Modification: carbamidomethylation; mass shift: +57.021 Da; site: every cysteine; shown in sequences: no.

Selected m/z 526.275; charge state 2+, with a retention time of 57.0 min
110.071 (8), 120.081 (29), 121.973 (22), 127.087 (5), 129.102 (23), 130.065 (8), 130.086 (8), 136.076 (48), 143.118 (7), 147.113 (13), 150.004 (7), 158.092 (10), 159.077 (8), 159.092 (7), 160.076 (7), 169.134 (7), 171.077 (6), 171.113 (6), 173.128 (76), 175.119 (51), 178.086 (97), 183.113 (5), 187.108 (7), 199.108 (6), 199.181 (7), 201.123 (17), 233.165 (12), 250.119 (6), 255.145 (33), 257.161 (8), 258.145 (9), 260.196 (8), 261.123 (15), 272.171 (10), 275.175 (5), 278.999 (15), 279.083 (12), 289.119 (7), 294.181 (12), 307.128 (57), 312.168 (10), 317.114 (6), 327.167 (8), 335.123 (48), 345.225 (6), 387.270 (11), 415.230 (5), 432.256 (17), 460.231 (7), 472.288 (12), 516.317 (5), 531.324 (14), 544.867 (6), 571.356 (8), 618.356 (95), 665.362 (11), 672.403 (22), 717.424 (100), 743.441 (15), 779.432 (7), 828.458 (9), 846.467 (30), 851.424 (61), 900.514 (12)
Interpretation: [Acetyl]-YEVSVSAVR (99%)
Modified residues: acetylation on the N-terminus | Chemical formula: C46H74N12O16 | Calculated monoisotopic mass: 1050.5346 Da | Intensity explained: 52% | Bonds covered: 7 of 8 | Precursor neutral mass: 1050.535 Da
Explained peaks:
| m/z | ion |
|---|---|
| 136.076 | immonium Y |
| 143.118 | AV-CO internal |
| 158.092 | y1-NH3 |
| 159.077 | SA internal |
| 171.113 | AV internal |
| 175.119 | y1 |
| 178.086 | a1 |
| 187.108 | VS internal |
| 257.161 | y2-NH3 |
| 258.145 | VSA internal |
| 307.128 | a2 |
| 317.114 | b2-H2O |
| 335.123 | b2 |
| 345.225 | y3 |
| 415.230 | y4-NH3 |
| 432.256 | y4 |
| 531.324 | y5 |
| 618.356 | y6 |
| 717.424 | y7 |
| 828.458 | y8-H2O |
| 846.467 | y8 |

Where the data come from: The sample is from Homo sapiens. Conditions of this sample: clinical group: histologically normal; time: adult; material: frontal cortex; extract: SDS-PAGE gel protein fractionation; method: gel fractionation, LTQ Orbitrap Elite; fraction: 01. Digested with trypsin. Which fragmentation method? HCD.